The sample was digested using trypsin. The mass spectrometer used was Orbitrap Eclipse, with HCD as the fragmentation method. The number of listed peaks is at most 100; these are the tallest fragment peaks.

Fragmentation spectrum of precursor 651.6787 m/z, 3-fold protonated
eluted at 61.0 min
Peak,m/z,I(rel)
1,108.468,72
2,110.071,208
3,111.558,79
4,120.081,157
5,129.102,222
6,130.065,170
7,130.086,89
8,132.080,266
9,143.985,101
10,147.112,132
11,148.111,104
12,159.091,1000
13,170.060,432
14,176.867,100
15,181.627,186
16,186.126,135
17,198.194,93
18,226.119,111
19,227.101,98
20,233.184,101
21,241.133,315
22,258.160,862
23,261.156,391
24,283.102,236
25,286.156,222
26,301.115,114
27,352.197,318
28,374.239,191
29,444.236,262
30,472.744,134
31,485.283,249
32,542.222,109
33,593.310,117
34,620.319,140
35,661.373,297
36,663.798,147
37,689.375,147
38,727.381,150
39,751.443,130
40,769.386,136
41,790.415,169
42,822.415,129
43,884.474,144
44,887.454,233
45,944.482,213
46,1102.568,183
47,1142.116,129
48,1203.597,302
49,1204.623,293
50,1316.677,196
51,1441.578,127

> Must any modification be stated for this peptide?
No, none.

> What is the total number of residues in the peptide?
The peptide has 17 residues.

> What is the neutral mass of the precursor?
Take the m/z, subtract 1.00728, multiply what remains by 3, and you get 1952.014 Da.

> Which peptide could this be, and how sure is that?
WVLTHITGTGPETWINK
Conf.: firm
Lower-ranked matches: none in contention

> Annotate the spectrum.
y1 = 147.11 | y2 = 261.16 | y3 = 374.24 | y5 = 661.37 | y6 = 790.42 | y7 = 887.45 | y7^2 = 444.24 | y8 = 944.48 | y8^2 = 472.74 | y10 = 1102.57 | y11 = 1203.60 | y12 = 1316.68 | y13^2 = 727.38 | b2 = 286.16 | y1-H2O = 129.10 | y1-NH3 = 130.09 | y11-H2O^2 = 593.31 | y14-NH3^2 = 769.39 | a2 = 258.16 | int. PE = 227.10 | int. LTH = 352.20 | Imm-H = 110.07 | Imm-W = 159.09